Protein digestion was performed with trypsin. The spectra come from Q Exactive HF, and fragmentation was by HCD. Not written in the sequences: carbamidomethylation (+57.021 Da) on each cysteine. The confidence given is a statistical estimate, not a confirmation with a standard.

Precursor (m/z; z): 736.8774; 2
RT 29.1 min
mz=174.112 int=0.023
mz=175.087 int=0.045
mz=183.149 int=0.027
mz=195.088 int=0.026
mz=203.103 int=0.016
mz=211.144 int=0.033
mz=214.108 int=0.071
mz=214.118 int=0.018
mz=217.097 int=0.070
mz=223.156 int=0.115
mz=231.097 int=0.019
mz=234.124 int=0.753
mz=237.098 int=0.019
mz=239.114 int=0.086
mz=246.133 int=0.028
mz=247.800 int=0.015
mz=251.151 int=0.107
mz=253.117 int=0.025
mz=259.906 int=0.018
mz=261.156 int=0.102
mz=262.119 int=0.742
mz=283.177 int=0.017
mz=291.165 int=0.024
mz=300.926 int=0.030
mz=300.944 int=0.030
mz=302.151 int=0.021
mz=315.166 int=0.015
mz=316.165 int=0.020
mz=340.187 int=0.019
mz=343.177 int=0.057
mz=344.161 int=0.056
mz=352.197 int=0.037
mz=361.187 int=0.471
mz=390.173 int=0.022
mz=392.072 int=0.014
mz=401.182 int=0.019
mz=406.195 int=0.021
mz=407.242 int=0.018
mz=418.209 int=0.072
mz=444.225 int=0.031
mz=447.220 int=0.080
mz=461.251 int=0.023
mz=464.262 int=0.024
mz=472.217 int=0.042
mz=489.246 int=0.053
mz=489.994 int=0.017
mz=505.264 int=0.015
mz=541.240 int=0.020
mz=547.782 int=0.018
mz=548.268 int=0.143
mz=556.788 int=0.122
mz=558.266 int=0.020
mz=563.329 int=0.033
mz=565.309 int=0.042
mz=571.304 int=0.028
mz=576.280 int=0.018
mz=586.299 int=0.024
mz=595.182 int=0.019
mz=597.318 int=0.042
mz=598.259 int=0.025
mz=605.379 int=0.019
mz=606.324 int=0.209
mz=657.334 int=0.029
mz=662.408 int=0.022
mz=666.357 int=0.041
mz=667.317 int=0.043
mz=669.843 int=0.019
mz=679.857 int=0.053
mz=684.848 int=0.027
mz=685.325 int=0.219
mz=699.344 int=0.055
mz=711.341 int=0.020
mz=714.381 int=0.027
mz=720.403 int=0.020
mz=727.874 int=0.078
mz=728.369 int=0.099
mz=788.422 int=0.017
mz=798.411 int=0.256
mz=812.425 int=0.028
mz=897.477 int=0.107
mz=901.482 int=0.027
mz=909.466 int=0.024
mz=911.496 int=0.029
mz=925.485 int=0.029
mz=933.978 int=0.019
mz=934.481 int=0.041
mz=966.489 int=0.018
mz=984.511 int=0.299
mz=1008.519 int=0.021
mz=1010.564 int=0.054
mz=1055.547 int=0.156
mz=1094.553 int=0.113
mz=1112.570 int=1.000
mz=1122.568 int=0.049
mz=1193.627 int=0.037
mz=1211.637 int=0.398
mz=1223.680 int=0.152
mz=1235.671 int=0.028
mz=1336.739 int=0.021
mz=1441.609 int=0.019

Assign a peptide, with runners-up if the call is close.
NFVGASVLHTGEGGK (very high, 99%)

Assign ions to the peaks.
223.156 is internal-LH-CO, 234.124 is a2+, 239.114 is internal-HT, 251.151 is internal-LH, 261.156 is y3+, 262.119 is b2+, 315.166 is internal-VGAS, 343.177 is b3-H2O+, 344.161 is b3-NH3+, 352.197 is internal-LHT, 361.187 is b3+, 401.182 is b4-NH3+, 418.209 is b4+, 447.220 is y5+, 461.251 is a5+, 472.217 is b5-NH3+, 489.246 is b5+, 505.264 is b10-NH3++, 547.782 is y12-H2O++, 548.268 is y6+, 556.788 is y12++, 558.266 is b6-H2O+, 576.280 is b6+, 597.318 is y13-H2O++, 606.324 is y13++, 657.334 is b7-H2O+, 667.317 is y7-H2O+, 679.857 is y14++, 685.325 is y7+, 727.874 is prec-H2O++, 728.369 is prec-NH3++, 798.411 is y8+, 897.477 is y9+, 925.485 is b9+, 984.511 is y10+, 1008.519 is b10-H2O+, 1055.547 is y11+, 1094.553 is y12-H2O+, 1112.570 is y12+, 1193.627 is y13-H2O+, 1211.637 is y13+

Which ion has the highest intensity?
Ion y12+ is the peak at m/z 1112.570: the last 12 residues (GASVLHTGEGGK), charge 1+.